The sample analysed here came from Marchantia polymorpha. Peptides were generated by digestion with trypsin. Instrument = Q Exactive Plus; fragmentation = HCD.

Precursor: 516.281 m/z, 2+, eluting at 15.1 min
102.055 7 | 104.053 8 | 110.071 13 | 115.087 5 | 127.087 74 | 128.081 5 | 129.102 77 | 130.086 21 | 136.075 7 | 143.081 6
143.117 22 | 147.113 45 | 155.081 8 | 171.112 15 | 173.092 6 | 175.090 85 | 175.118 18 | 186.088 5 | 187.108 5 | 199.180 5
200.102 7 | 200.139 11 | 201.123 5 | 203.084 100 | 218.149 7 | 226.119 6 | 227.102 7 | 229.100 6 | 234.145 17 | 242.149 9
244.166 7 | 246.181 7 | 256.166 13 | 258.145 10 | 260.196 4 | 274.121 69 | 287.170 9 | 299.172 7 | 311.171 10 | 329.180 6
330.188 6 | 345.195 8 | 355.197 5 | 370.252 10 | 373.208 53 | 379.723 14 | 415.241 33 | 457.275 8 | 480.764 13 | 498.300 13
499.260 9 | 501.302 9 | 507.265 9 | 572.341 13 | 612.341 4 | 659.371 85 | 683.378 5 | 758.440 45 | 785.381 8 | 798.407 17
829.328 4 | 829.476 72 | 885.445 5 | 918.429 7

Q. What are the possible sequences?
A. AMAVSAKPEK
How sure: high

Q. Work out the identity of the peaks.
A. 147.113 y(1), 373.208 y(3), 501.302 y(4), 572.341 y(5), 659.371 y(6), 330.188 y(6) 2+, 758.440 y(7), 379.723 y(7) 2+, 829.476 y(8), 415.241 y(8) 2+, 480.764 y(9) 2+, 203.084 b(2), 274.121 b(3), 885.445 b(9), 129.102 y(1)-H2O, 130.086 y(1)-NH3, 258.145 y(2)-H2O, 355.197 y(3)-H2O, 175.090 a(2), 143.117 internal-AV-CO, 171.112 internal-AV, 187.108 internal-VS, 200.139 internal-AK, 227.102 internal-PE, 287.170 internal-SAK, 329.180 internal-AVSA, 102.055 E immonium, 104.053 M immonium